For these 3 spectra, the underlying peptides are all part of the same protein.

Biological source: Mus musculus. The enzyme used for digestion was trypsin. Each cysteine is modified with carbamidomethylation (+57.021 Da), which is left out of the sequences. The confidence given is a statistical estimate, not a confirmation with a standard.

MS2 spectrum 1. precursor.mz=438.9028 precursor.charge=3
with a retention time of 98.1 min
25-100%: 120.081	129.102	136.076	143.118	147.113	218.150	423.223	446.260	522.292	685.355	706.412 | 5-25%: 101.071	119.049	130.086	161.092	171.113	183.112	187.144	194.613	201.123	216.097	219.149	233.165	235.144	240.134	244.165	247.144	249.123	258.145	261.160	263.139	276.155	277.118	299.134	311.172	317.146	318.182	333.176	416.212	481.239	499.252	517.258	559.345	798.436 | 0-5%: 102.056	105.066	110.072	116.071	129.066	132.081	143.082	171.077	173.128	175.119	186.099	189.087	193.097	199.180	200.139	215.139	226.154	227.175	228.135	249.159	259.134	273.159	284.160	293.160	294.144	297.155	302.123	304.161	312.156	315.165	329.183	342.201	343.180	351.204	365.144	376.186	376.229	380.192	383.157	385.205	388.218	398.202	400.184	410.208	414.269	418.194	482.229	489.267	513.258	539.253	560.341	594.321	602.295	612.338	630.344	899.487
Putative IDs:
* TSQVTLYVFEK (prob. 99%)
Annotated peaks:
  147.113 y1
  276.155 y2
  423.223 y3
  522.292 y4
  685.355 y5
  343.180 y5^2
  798.436 y6
  899.487 y7
  189.087 b2
  317.146 b3
  416.212 b4
  517.258 b5
  630.344 b6
  129.102 y1-18
  130.086 y1-17
  258.145 y2-18
  171.077 b2-18
  299.134 b3-18
  398.202 b4-18
  499.252 b5-18
  612.338 b6-18
  161.092 a2
  388.218 a4
  489.267 a5
  173.128 int VT-28
  183.112 int VT-18
  187.144 int TL-28
  200.139 int QV-28
  201.123 int VT
  215.139 int TL
  216.097 int SQ
  219.149 int VF-28
  228.135 int QV
  235.144 int YV-28
  247.144 int VF
  249.123 int FE-28
  263.139 int YV
  277.118 int FE
  297.155 int SQV-18
  311.172 int QVT-18
  315.165 int SQV
  329.183 int QVT
  376.186 int VFE
  410.208 int YVF
  539.253 int YVFE
  101.071 Q immonium
  102.056 E immonium
  120.081 F immonium
  136.076 Y immonium

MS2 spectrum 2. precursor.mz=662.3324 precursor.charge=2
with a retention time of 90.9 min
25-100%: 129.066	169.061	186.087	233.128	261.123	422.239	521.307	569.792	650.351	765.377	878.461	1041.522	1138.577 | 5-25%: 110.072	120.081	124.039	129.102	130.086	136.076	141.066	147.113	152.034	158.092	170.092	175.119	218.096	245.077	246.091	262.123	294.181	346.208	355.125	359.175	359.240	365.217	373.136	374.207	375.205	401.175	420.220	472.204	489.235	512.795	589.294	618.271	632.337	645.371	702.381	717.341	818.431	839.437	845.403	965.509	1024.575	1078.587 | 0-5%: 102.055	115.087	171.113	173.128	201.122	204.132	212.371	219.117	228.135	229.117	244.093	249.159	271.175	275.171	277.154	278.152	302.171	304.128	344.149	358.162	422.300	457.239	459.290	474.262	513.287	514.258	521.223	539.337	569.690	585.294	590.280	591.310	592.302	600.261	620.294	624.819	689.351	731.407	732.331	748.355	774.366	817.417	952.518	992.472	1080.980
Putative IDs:
* GQPYIDEVGAFK (prob. 99%)
Annotated peaks:
  147.113 y1
  294.181 y2
  365.217 y3
  422.239 y4
  521.307 y5
  650.351 y6
  765.377 y7
  878.461 y8
  1041.522 y9
  1138.577 y10
  569.792 y10^2
  186.087 b2
  129.102 y1-18
  130.086 y1-17
  277.154 y2-17
  632.337 y6-18
  748.355 y7-17
  624.819 y11-18^2
  169.061 b2-17
  158.092 a2
  129.066 int GA
  201.122 int ID-28
  228.135 int VGA
  229.117 int ID
  233.128 int PY-28
  245.077 int DE
  261.123 int PY
  358.162 int IDE
  374.207 int PYI
  375.205 int VGAF
  489.235 int PYID
  521.223 int YIDE
  717.341 int PYIDEV
  102.055 E immonium
  120.081 F immonium
  136.076 Y immonium

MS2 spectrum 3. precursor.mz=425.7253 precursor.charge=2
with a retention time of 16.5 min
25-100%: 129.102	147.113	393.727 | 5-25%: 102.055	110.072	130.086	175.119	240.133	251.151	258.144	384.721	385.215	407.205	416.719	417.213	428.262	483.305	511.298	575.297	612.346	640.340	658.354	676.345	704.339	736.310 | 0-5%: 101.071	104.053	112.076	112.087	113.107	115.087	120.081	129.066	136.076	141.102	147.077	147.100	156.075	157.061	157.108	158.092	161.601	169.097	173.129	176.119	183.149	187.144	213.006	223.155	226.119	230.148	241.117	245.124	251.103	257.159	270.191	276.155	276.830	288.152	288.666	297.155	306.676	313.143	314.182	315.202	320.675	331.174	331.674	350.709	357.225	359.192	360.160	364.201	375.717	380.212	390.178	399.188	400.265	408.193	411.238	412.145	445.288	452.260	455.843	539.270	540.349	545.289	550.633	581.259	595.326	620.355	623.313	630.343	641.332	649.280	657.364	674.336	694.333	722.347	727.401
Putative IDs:
* RLSAM(ox)EK (prob. 99%)
Annotated peaks:
  147.113 y1
  276.155 y2
  581.259 y5
  270.191 b2
  357.225 b3
  428.262 b4
  575.297 b5
  288.152 b5^2
  704.339 b6
  129.102 y1-18
  130.086 y1-17
  258.144 y2-18
  359.192 y3-64
  630.343 y6-64
  411.238 b4-17
  511.298 b5-64
  640.340 b6-64
  400.265 a4
  676.345 a6
  393.727 prec-64^2
  416.719 prec-18^2
  417.213 prec-17^2
  102.055 E immonium
  104.053 M immonium
  112.087 R-17 immonium

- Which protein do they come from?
  Myelin protein P0 (Mpz, P27573).

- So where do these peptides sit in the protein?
  GQPYIDEVGAFK (85-96), TSQVTLYVFEK (139-149), RLSAMEK (193-199).

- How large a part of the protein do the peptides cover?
  Together they cover 30 out of 248 residues (12%).